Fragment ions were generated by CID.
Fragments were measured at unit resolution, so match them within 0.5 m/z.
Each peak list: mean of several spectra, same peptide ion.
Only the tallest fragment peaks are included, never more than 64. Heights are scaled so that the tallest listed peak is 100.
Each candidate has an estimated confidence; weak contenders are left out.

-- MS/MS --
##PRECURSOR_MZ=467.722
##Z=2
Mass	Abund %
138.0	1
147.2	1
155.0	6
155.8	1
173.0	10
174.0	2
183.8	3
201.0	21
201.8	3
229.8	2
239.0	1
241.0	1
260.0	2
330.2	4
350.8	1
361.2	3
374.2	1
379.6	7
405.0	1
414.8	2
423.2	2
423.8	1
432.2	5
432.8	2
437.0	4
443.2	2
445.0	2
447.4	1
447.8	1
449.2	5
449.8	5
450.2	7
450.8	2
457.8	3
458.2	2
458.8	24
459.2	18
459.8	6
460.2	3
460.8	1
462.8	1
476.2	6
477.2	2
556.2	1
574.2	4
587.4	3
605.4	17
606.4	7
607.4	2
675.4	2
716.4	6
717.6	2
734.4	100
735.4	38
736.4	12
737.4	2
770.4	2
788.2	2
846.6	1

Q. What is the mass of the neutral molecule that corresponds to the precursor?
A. The calculation (m/z − 1.00728) × 2 returns 933.429 Da.

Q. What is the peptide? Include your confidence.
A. AEEEDTIK
Probability: 99%
Also possible: nothing close

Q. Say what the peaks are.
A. {"y3": 361.2, "y4": 476.2, "y5": 605.4, "y6": 734.4, "y7++": 432.2, "b2": 201.0, "b3": 330.2, "b5": 574.2, "b7": 788.2, "y5-H2O": 587.4, "y6-H2O": 716.4, "a2": 173.0, "parent-H2O++": 458.8, "y4 isotope": 477.2, "y5 isotope": 606.4, "y6-H2O isotope": 717.6, "y6 isotope": 735.4}

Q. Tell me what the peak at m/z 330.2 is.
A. What appears at m/z 330.2 is b3, namely the first 3 residues (AEE), charge 1+.

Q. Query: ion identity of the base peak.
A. The peak at m/z 734.4 comes from y6, that is, the last 6 residues (EEDTIK), charge 1+.

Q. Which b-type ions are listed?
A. b2, b3, b5 and b7.